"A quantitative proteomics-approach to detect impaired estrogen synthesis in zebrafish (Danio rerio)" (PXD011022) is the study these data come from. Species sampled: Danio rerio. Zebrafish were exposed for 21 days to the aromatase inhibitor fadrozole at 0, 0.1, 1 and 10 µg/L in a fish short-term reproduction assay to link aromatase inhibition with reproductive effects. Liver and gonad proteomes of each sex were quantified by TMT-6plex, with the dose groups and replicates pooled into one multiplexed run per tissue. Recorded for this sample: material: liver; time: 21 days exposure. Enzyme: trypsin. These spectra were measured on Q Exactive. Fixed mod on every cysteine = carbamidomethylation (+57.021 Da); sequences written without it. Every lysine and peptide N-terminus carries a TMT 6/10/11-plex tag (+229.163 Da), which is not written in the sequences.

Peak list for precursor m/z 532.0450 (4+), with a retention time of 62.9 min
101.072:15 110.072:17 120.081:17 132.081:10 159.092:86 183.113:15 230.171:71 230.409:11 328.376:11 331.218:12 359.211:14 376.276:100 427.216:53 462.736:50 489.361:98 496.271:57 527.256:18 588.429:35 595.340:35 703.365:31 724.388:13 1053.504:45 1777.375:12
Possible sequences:
1. EHVEEAEWAVQVLK 99%
Molecular formula: C91[13C]8H155N21[15N]2O28; Calculated mass: 2124.1621 Da; Precursor mass error: -5.3 ppm; Explained intensity: 87%; Protein: Betaine--homocysteine S-methyltransferase 1 (bhmt, Q32LQ4); Species: Danio rerio; Order not shown by the fragments: W8-Q11
Peak assignments:
- y(1), 376.276
- y(2), 489.361
- y(3), 588.429
- b(1), 359.211
- b(2), 496.271
- b(3), 595.340
- b(4), 724.388
- b(5)++, 427.216
- b(6)++, 462.736
- b(7), 1053.504
- b(7)++, 527.256
- a(1), 331.218
- imm(Q), 101.072
- imm(H), 110.072
- imm(W), 159.092
- intact tag, 230.171